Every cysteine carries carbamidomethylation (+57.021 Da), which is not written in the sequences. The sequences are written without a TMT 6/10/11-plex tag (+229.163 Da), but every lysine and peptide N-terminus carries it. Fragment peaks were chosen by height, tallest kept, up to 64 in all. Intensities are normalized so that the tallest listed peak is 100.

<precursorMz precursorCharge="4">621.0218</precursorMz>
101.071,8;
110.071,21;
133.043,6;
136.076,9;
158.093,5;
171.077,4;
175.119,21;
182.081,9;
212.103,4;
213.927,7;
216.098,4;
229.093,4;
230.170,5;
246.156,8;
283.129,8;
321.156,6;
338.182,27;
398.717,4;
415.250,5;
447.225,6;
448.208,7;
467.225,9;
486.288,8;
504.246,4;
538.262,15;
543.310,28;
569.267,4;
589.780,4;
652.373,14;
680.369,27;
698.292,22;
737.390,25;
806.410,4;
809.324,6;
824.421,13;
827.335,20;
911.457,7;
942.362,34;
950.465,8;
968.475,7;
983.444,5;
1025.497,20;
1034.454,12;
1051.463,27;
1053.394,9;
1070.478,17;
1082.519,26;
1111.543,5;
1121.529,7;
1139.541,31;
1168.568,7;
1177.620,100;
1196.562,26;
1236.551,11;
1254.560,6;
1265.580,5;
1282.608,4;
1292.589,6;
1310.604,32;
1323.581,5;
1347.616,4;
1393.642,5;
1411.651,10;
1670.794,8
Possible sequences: {"NAAGHGSSGGGGGNTQDECAEYR": 0.99}
Modified residues: only the fixed ones
Chemical formula: C94[13C]4H150N33[15N]O40S
Intensity explained: 69%
Bonds covered: 21 of 22
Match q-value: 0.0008
Protein's organism: Homo sapiens
Neutral mass: 2480.058 Da
Assignments: imm Q (101.071) | imm H (110.071) | imm C(cam) (133.043) | imm Y (136.076) | y1-17 (158.093) | y1 (175.119) | NT internal (216.098) | GGN internal (229.093) | tag ion (230.170) | y2-17 (321.156) | y2 (338.182) | b2 (415.250) | b8-18^2 (447.225) | y3 (467.225) | b3 (486.288) | b10-18^2 (504.246) | y4 (538.262) | b4 (543.310) | b13-18^2 (589.780) | a5 (652.373) | b5 (680.369) | y5 (698.292) | b6 (737.390) | b7-18 (806.410) | y6-18 (809.324) | b7 (824.421) | y6 (827.335) | b8 (911.457) | y7 (942.362) | b9-18 (950.465) | b9 (968.475) | b10 (1025.497) | y8-17 (1053.394) | b11 (1082.519) | a12 (1111.543) | b12-18 (1121.529) | b12 (1139.541) | a13 (1168.568) | b13 (1196.562) | a14 (1282.608) | b14-18 (1292.589) | b14 (1310.604) | b15-18 (1393.642) | b15 (1411.651)

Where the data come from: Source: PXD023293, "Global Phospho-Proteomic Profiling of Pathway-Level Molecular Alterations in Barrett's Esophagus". The origin of the sample is Homo sapiens. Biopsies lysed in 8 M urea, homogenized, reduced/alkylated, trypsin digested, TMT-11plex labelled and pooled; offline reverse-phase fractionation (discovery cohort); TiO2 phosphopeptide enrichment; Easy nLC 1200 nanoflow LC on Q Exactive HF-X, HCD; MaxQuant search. Digest: trypsin. MS used: Q Exactive HF-X. Where isotope peaks gave a fragment's charge, it was converted to its singly charged m/z.